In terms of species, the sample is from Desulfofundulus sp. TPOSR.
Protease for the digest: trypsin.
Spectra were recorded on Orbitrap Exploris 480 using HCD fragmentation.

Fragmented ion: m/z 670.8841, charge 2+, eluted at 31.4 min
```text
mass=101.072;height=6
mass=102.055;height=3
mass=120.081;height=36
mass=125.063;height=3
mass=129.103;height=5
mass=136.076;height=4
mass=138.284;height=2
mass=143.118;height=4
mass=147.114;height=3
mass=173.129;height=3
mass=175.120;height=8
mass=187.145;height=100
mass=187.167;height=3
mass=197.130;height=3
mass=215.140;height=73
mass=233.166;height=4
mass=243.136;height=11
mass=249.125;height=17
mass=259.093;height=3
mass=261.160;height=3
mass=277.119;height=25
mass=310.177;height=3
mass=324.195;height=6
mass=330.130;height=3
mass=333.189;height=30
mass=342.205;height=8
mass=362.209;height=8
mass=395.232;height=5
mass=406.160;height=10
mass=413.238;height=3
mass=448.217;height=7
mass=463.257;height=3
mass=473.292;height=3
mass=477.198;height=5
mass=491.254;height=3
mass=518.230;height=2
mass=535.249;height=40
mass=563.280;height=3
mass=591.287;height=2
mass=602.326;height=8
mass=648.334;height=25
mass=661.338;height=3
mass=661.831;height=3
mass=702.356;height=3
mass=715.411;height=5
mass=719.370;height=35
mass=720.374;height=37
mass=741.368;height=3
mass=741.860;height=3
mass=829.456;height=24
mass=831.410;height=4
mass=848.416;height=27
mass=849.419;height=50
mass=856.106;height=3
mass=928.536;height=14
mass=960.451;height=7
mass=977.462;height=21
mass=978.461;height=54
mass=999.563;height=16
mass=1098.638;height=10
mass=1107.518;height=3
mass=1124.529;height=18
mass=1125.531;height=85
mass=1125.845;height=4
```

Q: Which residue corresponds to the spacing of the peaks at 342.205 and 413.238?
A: The gap comes to 71.033. The residue that fits is alanine (A), residue mass 71.037.

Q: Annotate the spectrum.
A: {"a2": 215.140, "y7": 829.456, "y9": 999.563, "y8": 928.536, "b2": 243.136, "y10": 1098.638, "y1": 175.120, "y5": 602.326, "b3": 342.205, "b3-H2O": 324.195, "y6": 715.411, "b4-H2O": 395.232, "b4": 413.238, "a1": 102.055, "y4": 473.292}

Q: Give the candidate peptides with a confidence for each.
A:
- EIVAVNIEALNR | firm, 99%

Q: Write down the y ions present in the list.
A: y1, y4, y5, y6, y7, y8, y9 and y10.

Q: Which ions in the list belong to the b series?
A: b2, b3 and b4.